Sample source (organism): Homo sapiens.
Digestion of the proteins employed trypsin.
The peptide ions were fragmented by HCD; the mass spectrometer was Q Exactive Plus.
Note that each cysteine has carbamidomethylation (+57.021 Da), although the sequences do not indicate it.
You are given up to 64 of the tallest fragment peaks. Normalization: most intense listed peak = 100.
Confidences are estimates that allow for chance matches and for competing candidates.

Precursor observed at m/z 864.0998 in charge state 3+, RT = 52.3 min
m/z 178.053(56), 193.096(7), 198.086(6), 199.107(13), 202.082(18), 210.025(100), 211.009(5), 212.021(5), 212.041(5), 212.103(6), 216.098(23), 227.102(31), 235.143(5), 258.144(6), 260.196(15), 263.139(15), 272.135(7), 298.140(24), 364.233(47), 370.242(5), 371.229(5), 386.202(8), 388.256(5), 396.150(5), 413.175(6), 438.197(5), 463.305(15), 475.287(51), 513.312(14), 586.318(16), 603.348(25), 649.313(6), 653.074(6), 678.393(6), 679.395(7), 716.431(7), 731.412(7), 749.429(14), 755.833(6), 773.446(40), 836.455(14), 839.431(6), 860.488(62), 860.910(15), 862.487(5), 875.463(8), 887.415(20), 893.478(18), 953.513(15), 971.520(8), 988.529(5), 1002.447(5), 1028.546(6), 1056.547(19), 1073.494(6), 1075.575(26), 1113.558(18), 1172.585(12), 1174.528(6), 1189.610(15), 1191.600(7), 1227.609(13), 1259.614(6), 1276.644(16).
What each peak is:
260.196: y2 +LK
388.256: y3 +Q
475.287: y4 +S
603.348: y5 +Q
716.431: y6 +L
773.446: y7 +G
860.488: y8 +S
988.529: y9 +Q
1075.575: y10 +S
1189.610: y11 +N
1276.644: y12 +S
364.233: b3 +LLH
463.305: b4 +V
678.393: b6 +NT
749.429: b7 +A
836.455: b8 +S
893.478: b9 +G
1056.547: b10 +Y
1113.558: b11 +G
1227.609: b12 +N
370.242: y3-H2O
371.229: y3-NH3
586.318: y5-NH3
971.520: y9-NH3
1172.585: y11-NH3
1259.614: y12-NH3
731.412: b7-H2O
875.463: b9-H2O
649.313: b13-NH3++
1028.546: a10
198.086: internal NT-H2O
202.082: internal NS
216.098: internal NT
258.144: internal SGL
386.202: internal VNTA
Candidates:
1. LLHVNTASGYGNSSNSQSGLQSQLK (confidence 99%)
Monoisotopic mass: 2589.2783 Da
Cleavages seen: 20 of 24
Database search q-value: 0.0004
Observed mass: 2589.278 Da
Stretches of unproven order: L1-H3, N5-T6, L24-K25